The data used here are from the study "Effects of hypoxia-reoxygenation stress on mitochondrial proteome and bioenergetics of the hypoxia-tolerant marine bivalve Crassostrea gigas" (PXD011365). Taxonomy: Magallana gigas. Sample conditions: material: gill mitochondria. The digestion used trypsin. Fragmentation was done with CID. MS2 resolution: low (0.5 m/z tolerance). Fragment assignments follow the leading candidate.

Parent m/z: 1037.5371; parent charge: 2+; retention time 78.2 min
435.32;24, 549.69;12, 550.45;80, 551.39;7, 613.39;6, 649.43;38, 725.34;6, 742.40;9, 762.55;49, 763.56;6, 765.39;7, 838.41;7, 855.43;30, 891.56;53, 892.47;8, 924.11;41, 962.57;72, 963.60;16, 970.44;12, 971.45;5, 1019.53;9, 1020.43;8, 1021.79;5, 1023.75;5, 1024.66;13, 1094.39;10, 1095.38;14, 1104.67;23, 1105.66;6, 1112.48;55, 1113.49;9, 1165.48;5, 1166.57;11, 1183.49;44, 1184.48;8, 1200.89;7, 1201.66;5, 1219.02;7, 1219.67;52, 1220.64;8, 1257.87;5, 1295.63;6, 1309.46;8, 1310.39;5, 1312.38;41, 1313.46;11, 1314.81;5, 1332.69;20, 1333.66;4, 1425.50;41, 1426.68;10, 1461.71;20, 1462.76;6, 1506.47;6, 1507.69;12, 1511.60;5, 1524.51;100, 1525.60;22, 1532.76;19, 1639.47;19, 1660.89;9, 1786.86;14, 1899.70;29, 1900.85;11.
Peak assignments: 435.32 is y3, 550.45 is y4, 649.43 is y5, 762.55 is y6, 891.56 is y7, 962.57 is y8, 1104.67 is y10, 1219.67 is y11, 1332.69 is y12, 1461.71 is y13, 1532.76 is y14, 1660.89 is y15, 924.11 is y16^2, 613.39 is b5, 742.40 is b6, 855.43 is b7, 970.44 is b8, 1112.48 is b10, 1183.49 is b11, 1312.38 is b12, 1425.50 is b13, 1524.51 is b14, 1786.86 is b16, 1899.70 is b17, 1314.81 is y12-H2O, 725.34 is b6-NH3, 838.41 is b7-NH3, 1094.39 is b10-H2O, 1095.38 is b10-NH3, 1165.48 is b11-H2O, 1166.57 is b11-NH3, 1295.63 is b12-NH3, 1507.69 is b14-NH3, 551.39 is y4 isotope, 763.56 is y6 isotope, 892.47 is y7 isotope, 963.60 is y8 isotope, 971.45 is b8 isotope, 1105.66 is y10 isotope, 1113.49 is b10 isotope, 1184.48 is b11 isotope, 1220.64 is y11 isotope, 1313.46 is b12 isotope, 1333.66 is y12 isotope, 1426.68 is b13 isotope, 1462.76 is y13 isotope, 1525.60 is b14 isotope, 1900.85 is b17 isotope
Assignment: NIWQAEIDAAAELVDFLR
Conf.: 0.99
Monoisotopic mass: 2073.0531 Da | Error: +3.2 ppm | Matched intensity: 90% | Backbone bonds with an ion: 15 of 17 | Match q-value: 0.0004 | Precursor neutral mass: 2073.060 Da | Stretches of unproven order: N1-I2